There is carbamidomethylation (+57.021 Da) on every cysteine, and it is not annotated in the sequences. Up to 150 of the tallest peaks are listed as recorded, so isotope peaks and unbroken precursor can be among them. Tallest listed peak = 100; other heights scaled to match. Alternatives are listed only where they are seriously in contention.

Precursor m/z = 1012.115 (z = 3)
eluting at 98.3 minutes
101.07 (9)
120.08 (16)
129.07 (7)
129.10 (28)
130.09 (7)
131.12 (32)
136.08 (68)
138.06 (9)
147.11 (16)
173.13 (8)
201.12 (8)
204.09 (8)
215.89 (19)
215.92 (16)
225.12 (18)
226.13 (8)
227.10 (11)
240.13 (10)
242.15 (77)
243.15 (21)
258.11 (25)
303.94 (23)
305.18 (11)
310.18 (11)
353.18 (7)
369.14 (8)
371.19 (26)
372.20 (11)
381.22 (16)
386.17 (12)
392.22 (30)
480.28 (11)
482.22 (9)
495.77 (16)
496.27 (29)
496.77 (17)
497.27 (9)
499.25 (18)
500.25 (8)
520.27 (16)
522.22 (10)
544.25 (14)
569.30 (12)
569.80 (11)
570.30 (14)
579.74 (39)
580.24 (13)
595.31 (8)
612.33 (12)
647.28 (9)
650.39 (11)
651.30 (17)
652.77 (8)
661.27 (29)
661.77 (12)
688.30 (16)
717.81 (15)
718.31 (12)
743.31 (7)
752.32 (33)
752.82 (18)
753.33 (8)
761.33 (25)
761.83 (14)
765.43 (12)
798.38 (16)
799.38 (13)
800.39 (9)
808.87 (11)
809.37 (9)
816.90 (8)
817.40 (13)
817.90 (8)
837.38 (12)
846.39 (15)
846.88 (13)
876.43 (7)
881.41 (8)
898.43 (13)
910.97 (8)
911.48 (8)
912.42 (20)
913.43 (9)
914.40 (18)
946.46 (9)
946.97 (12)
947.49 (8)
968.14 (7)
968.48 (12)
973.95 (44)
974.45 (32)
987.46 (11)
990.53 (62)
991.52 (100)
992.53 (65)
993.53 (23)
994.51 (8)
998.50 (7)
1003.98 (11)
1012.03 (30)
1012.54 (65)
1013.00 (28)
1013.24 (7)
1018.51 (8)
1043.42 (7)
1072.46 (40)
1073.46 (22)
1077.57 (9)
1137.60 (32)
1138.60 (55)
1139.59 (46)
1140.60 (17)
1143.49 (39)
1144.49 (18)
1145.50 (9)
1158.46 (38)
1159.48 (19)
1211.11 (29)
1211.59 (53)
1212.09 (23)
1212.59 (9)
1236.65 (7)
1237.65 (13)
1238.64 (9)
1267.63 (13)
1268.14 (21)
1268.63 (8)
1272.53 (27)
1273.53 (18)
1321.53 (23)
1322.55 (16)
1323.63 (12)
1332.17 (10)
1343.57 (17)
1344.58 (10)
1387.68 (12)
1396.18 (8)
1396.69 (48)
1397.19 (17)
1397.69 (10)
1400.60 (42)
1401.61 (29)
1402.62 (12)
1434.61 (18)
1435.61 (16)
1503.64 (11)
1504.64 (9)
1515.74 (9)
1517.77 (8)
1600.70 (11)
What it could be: {"RGTGGDSGPEEDYLSLGAEACNFMQSSAK": "firm"}
PTMs: only the fixed ones
Molecular formula: C124H192N36O49S2
Share of listed intensity explained: 43%
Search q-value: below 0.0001
Organism: Mus musculus
Neutral mass: 3033.323 Da
Residues the ladder does not order: R1-D6, S7-G8, P9-E10, F23-M24, S27-A28
Fragment matches: y1 +K at 147.11, y3 +SA at 305.18, y4 +S at 392.22, y5 +Q at 520.27, y7 +FM at 798.38, y8 +N at 912.42, y9 +C at 1072.46, y10 +A at 1143.49, y11 +E at 1272.53, y12 +A at 1343.57, y13 +G at 1400.60, y15 +SL at 1600.70, b6 at 544.25, b8 +SG at 688.30, b10 +PE at 914.40, b11 +E at 1043.42, b11(2+) at 522.22, b12 +D at 1158.46, b12(2+) at 579.74, b13 +Y at 1321.53, b13(2+) at 661.27, b14 +L at 1434.61, b14(2+) at 717.81, b15(2+) +S at 761.33, b17(2+) +LG at 846.39, y1-H2O at 129.10, y1-NH3 at 130.09, y2-NH3 at 201.12, b13-NH3(2+) at 652.77, b15-H2O at 1503.64, b15-H2O(2+) at 752.32, b16-H2O(2+) at 808.87, b17-H2O(2+) at 837.38, LGA internal at 242.15, GAE internal at 258.11, LGAE internal at 371.19, imm. Q at 101.07, imm. F at 120.08, imm. Y at 136.08, LGA internal isotope at 243.15, LGAE internal isotope at 372.20, b12(2+) isotope at 580.24, b13(2+) isotope at 661.77, b14(2+) isotope at 718.31, b15-H2O(2+) isotope at 752.82, b15-H2O(2+) 2nd isotope at 753.33, b15(2+) isotope at 761.83, b17(2+) isotope at 846.88, y8 isotope at 913.43, y9 isotope at 1073.46, y10 isotope at 1144.49, y10 2nd isotope at 1145.50, b12 isotope at 1159.48, y11 isotope at 1273.53, y12 isotope at 1344.58, y13 isotope at 1401.61, y13 2nd isotope at 1402.62, b14 isotope at 1435.61, b15-H2O isotope at 1504.64

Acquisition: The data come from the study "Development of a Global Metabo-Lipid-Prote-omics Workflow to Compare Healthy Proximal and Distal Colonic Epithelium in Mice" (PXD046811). Organism of origin: Mus musculus. Experimental condition: genotype: wild type; health: healthy. Digestion: trypsin. Instrument: Q Exactive HF-X (fragmentation by HCD).